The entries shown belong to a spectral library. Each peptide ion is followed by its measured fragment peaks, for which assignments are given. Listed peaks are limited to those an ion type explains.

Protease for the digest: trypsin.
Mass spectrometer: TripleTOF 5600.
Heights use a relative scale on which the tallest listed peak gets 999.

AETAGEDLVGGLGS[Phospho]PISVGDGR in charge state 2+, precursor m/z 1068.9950
232.139; 273 <y2>
404.188; 491 <y4>
503.252; 221 <y5>
590.288; 938 <y6>
787.353; 218 <b8>
800.415; 658 <y8>
868.393; 436 <b9-H2O>
886.399; 491 <b9>
967.430; 167 <y9>
1024.452; 620 <y10>
1060.496; 439 <precursor-NH3^2>
1113.522; 276 <b12>
1153.582; 548 <y13-H3PO4>
1170.561; 164 <b13>
1251.593; 999 <y13>
1350.649; 327 <y14>
1463.701; 109 <y15>
1547.720; 273 <b16>
1578.745; 167 <y16>
1616.737; 109 <b17-H2O>
1707.818; 109 <y17>
1715.767; 109 <b18-H2O>
1905.830; 164 <b20>
How sure: 99%

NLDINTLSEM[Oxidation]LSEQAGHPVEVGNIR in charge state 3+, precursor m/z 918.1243
175.118; 19 <y1>
200.141; 102 <a2>
211.106; 62 <b2-NH3>
216.096; 26 <internal-NT>
228.134; 228 <b2>
325.157; 19 <b3-H2O>
326.135; 31 <b3-NH3>
343.162; 291 <b3>
428.250; 33 <a4>
442.253; 20 <y8^2>
456.246; 150 <b4>
459.267; 59 <y4>
539.283; 38 <y10^2>
558.341; 82 <y5>
570.282; 45 <b5>
653.333; 31 <b6-H2O>
654.304; 48 <b6-NH3>
671.336; 82 <b6>
687.374; 54 <y6>
766.415; 29 <b7-H2O>
767.400; 58 <b7-NH3>
784.415; 63 <b7>
786.458; 20 <y7>
883.501; 446 <y8>
912.126; 57 <precursor-H2O^3>
1020.551; 45 <y9>
1077.582; 89 <y10>
1140.076; 24 <y21-H2O^2>
1140.543; 42 <y21-NH3^2>
1148.615; 78 <y11>
1260.625; 17 <b11>
1263.119; 179 <y23^2>
1276.658; 47 <y12>
1405.743; 12 <y13>
1492.748; 37 <y14>
1605.827; 15 <y15>
1752.864; 47 <y16>
1881.912; 65 <y17>
1904.950; 45 <y18-CH4SO>
1968.948; 302 <y18>
2082.023; 141 <y19>
2183.082; 128 <y20>
2233.128; 44 <y21-CH4SO>
2297.122; 273 <y21>
2410.186; 80 <y22>
2752.361; 999 <precursor>
How sure: 99%

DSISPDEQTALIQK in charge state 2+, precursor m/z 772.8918
129.101; 365 <y1-H2O>
130.088; 160 <y1-NH3>
147.111; 210 <y1>
258.143; 275 <y2-NH3>
275.173; 251 <y2>
288.153; 137 <a3>
298.138; 468 <b3-H2O>
316.144; 241 <b3>
388.255; 296 <y3>
403.180; 999 <b4>
470.185; 363 <internal-PDEQ>
501.333; 168 <y4>
572.378; 137 <y5>
673.426; 207 <y6>
801.490; 160 <y7>
930.534; 205 <y8>
955.407; 137 <b9-H2O>
1045.565; 182 <y9>
1139.527; 68 <b11-H2O>
1142.601; 376 <y10>
1157.550; 83 <b11>
1229.633; 547 <y11>
1270.607; 91 <b12>
How sure: 99%